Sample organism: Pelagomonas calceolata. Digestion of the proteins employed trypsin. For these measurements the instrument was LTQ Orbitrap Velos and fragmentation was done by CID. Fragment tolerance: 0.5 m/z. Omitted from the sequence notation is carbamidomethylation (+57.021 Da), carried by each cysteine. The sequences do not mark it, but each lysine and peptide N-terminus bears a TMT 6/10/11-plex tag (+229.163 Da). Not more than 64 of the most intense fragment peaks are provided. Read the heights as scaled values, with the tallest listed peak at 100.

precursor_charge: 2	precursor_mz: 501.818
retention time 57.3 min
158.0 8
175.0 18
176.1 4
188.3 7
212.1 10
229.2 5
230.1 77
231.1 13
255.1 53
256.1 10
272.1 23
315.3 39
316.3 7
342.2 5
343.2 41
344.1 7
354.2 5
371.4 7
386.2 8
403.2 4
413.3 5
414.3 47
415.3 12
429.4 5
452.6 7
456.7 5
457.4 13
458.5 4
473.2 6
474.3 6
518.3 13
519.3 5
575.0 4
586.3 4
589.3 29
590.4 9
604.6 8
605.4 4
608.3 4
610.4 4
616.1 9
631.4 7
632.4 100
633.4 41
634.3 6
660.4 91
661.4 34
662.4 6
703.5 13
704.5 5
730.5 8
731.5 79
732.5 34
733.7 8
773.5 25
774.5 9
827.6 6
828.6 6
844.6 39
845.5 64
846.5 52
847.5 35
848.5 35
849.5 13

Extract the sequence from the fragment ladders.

The precursor is at m/z 501.818, its charge is 2+, and its neutral mass is 1001.621 Da.

Take water plus a proton (19.018) as the start and read the y series from the C-terminus:
y1 175.0: +156.0 = R
y2 272.1: +97.1 = P
y3 371.4: +99.3 = V
y4 518.3: +146.9 = F
y5 589.3: +71.0 = A
y6 660.4: +71.1 = A
Gap from the last y ion to MH+: 342.2 = L/I with the terminal +229.16

b ions read from the N-terminal end; the starting point is a proton (1.007):
b1 343.2: +342.2 = L/I with the terminal +229.16
b2 414.3: +71.1 = A
b4 632.4: +218.1 = a gap that fits A + F, or A + M(+15.99), or M + S (order open)
b5 731.5: +99.1 = V
b6 828.6: +97.1 = P
Step from the final b ion to the whole peptide (MH+ - H2O): 156.0 = R

Record: peptide IAAFVPR, matched; mass 1001.622 Da, calculated. Note that the steps do not separate L from I.

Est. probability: 99%
Peak labels:
- y1, 175.0
- y2, 272.1
- y3, 371.4
- y4, 518.3
- y5, 589.3
- y6, 660.4
- b1, 343.2
- b2, 414.3
- b4, 632.4
- b5, 731.5
- b6, 828.6
- y1-NH3, 158.0
- y3-NH3, 354.2
- a1, 315.3
- a3, 457.4
- a5, 703.5
- b2 iso1, 415.3
- y4 iso1, 519.3
- y5 iso1, 590.4
- b4 iso1, 633.4
- y6 iso1, 661.4
- b5 iso1, 732.5